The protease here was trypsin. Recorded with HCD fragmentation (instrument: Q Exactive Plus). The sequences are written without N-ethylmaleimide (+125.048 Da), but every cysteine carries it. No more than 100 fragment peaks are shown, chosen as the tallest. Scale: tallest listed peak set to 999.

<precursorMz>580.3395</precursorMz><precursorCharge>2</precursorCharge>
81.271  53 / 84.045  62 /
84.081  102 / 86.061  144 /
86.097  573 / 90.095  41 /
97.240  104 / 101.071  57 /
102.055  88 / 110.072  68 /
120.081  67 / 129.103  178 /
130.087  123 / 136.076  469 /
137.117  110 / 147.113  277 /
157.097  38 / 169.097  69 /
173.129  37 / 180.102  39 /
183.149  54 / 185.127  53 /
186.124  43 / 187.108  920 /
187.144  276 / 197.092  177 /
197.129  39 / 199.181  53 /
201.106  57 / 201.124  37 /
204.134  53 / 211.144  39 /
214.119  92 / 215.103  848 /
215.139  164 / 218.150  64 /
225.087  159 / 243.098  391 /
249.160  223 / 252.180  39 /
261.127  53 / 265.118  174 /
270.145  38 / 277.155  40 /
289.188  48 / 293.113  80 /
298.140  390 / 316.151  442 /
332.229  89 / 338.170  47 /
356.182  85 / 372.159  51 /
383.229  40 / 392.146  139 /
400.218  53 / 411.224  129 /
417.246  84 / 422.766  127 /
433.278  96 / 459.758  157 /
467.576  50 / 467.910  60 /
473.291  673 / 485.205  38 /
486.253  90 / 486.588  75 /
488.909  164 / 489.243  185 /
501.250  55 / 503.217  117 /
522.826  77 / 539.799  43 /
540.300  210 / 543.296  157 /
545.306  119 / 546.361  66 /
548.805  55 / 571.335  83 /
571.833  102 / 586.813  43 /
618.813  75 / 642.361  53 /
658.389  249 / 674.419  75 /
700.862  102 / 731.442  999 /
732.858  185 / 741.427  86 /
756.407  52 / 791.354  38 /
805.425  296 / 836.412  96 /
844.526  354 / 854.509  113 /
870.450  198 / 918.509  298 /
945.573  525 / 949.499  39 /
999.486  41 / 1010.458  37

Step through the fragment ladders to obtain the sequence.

With m/z 580.3395 and charge 2+, the precursor has a neutral mass of 1158.664 Da.

For the y series, read from the C-terminus and start from water plus a proton (19.018):
y1 147.113: +128.095 = K
y3 332.229: +185.116 = possibly G + K (order not shown)
y4 433.278: +101.049 = T
y5 546.361: +113.083 = L/I
y6 674.419: +128.058 = Q
y7 731.442: +57.023 = G
y8 844.526: +113.084 = L/I
y9 945.573: +101.047 = T
Whole peptide (MH+) minus the last y ion: 214.10 = possibly D + V (order not shown)

The b-ion series, read from the N-terminus, with a start of 1.007 (one proton):
b2 215.103: +214.096 = possibly D + V (order not shown)
b3 316.151: +101.048 = T
b5 486.253: +170.102 = possibly A + V, or G + L/I (order not shown)

That gives <214.096>TLGQLT<185.116>K; these steps do not settle the rest. Leu and Ile weigh the same, so both are written L.

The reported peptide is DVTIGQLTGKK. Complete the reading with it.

DV weighs 214.095, for the gap of 214.096.
GK weighs 185.116, for the gap of 185.116.
Whole peptide: calculated 1158.661 Da, measured 1158.664.

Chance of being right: 0.98
Fragment assignments:
- y7, 731.44
- a2, 187.11
- b2, 215.10
- y9++, 473.29
- immonium L/I, 86.10
- y9, 945.57
- b3, 316.15
- b3-H2O, 298.14
- y8, 844.53
- y1, 147.11
- internal TI-CO, 187.14
- y1-H2O, 129.10
- b2-H2O, 197.09
- internal TI, 215.14
- b4-H2O, 411.22
- y8++, 422.77
- y1-NH3, 130.09
- immonium K-NH3, 84.08
- p-H2O++ isotope, 571.83
- y4, 433.28
- b5, 486.25
- y3, 332.23
- p-H2O++, 571.34
- y10++, 522.83
- y6, 674.42
- y5, 546.36
- immonium Q-NH3, 84.05
- immonium Q, 101.07
- internal TIGQ, 400.22
- internal GK, 186.12
- internal TI-H2O, 197.13
- internal VT-CO, 173.13
- internal VT, 201.12